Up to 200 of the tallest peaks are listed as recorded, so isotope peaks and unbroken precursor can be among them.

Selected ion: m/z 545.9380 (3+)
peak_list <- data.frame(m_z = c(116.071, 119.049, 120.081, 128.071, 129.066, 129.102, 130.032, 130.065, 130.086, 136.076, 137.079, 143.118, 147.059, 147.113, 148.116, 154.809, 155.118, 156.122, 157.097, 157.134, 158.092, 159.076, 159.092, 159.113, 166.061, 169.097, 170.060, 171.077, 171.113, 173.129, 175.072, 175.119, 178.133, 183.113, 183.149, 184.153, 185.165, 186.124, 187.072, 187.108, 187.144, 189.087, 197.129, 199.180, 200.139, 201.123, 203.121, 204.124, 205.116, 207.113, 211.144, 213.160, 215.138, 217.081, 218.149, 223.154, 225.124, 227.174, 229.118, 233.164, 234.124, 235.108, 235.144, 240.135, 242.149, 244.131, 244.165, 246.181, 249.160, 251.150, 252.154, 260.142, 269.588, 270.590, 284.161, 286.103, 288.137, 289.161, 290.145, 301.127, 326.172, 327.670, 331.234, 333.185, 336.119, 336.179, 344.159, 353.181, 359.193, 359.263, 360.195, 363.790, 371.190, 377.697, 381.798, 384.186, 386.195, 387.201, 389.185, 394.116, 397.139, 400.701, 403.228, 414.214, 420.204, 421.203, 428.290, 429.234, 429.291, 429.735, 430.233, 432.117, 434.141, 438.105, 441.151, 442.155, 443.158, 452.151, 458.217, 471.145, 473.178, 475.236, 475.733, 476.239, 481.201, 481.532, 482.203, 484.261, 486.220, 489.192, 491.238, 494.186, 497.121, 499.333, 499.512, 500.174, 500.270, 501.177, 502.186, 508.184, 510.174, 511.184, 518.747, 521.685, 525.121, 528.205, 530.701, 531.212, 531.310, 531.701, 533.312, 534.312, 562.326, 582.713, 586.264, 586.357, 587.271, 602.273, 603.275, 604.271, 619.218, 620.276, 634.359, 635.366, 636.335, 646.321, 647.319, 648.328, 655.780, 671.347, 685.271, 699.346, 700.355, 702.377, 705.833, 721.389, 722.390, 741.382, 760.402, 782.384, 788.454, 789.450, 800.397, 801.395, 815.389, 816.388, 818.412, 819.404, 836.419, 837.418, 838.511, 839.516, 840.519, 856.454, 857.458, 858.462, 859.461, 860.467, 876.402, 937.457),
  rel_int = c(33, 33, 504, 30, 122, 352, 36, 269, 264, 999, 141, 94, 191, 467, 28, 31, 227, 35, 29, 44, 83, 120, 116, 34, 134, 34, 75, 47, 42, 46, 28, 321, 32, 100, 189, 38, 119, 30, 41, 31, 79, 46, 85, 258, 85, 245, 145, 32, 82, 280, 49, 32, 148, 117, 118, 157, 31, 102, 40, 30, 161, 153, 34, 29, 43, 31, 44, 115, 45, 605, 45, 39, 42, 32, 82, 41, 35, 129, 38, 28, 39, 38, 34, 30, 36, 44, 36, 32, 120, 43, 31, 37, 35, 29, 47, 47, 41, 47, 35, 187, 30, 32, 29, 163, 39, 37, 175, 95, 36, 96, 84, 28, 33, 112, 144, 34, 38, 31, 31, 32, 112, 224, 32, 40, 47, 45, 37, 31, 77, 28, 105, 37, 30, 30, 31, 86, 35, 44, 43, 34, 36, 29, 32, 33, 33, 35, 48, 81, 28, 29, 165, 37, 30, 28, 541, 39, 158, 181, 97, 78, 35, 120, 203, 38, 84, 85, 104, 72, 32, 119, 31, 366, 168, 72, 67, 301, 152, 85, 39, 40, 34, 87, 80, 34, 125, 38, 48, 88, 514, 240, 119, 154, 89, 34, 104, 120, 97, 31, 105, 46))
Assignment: LHYGDLTDSTC[Propionamide]LVK - 99%
Chemical formula: C71H114N18O24S | Calculated mass: 1634.7974 Da | Mass error: -3.2 ppm | Share of listed intensity explained: 36% | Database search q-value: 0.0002 | From protein: GDP-mannose 4,6 dehydratase (GMDS, O60547) | Residues: 82-95 | Organism: Homo sapiens | Neutral mass: 1634.792 Da
Matched peaks:
136.076 imm(Y)
251.150 b2
586.264 b5
836.419 y7
147.113 y1
699.346 b6
129.102 y1-18
721.389 y6
130.086 y1-17
837.418 y7 13C
634.359 y5
700.355 b6 13C
533.312 y4
414.214 b3
587.271 b5 13C
223.154 a2
722.390 y6 13C
137.079 imm(Y) 13C
671.347 a6
246.181 y2
473.178 internal-HYGD
800.397 b7
818.412 y7-18
937.457 y8
252.154 b2 13C
359.263 y3
782.384 b7-18
635.366 y5 13C
534.312 y4 13C
336.119 internal-YGD
389.185 internal-TC[Propionamide]L
801.395 b7 13C
400.701 b7^2+
458.217 b8^2+
148.116 y1 13C

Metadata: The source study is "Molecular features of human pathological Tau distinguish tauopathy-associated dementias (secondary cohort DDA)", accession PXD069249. Sample source (organism): Homo sapiens. Sample conditions: material: brain tissue, Brodmann area 39; extract: sarkosyl-insoluble fraction; clinical group: progressive supranuclear palsy. The enzyme used for digestion was trypsin. Fragmentation by HCD; spectra measured on Q Exactive HF.